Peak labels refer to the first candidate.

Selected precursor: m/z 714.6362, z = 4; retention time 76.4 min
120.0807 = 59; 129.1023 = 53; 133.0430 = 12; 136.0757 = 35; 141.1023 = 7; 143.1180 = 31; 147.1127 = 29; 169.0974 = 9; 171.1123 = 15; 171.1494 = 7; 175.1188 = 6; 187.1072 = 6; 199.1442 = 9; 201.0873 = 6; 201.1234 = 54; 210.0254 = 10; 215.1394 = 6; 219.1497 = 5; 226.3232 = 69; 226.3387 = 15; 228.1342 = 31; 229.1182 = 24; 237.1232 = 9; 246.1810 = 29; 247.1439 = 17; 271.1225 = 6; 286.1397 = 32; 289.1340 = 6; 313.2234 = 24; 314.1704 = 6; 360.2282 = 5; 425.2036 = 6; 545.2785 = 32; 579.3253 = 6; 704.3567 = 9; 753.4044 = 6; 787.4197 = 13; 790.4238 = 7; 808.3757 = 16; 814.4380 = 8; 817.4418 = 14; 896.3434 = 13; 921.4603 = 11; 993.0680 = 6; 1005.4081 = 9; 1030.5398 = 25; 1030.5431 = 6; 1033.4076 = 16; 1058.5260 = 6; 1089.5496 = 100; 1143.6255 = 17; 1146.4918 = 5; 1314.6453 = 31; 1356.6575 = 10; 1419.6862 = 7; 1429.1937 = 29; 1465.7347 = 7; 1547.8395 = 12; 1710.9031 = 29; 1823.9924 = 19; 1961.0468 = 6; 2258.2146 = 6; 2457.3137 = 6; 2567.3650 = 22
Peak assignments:
175.1188: y_1
579.3253: y_4
787.4197: y_6
1030.5431: y_9
1143.6255: y_10
993.0680: y_18^2+
2258.2146: y_21
753.4044: y_21^3+
2457.3137: y_23
229.1182: b_2
286.1397: b_3
201.1234: a_2
136.0757: Y immonium
Proposed peptide: DLGLAQDSATSTKTPILLGSVAHQIYR (90%)
Mods: none
Monoisotopic mass: 2854.5189 Da
Error: -1.1 ppm
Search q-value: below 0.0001
Protein: 3-hydroxyisobutyrate dehydrogenase, mitochondrial (Hibadh, P29266)
Protein positions: 284-310
Measured neutral mass: 2854.516 Da
Order not shown by the fragments: D1-L2, A5-Q6, D7-A9, T10-L17, G19-V21, A22-H23, Q24-Y26
Another precursor seems to contribute: AVGIPALGFSPMNR, 2+, precursor 715.38. Ions: b_2 171.1123, b_3 228.1342, y_7 808.3757, y_8 921.4603, y_10 1089.5496

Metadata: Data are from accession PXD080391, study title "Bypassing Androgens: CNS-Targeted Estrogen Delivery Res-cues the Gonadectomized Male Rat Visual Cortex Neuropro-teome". Source species: Rattus norvegicus. Conditions of this sample: strain: Brown Norway; material: visual cortex. Protease used: trypsin. Run on Orbitrap Exploris 480.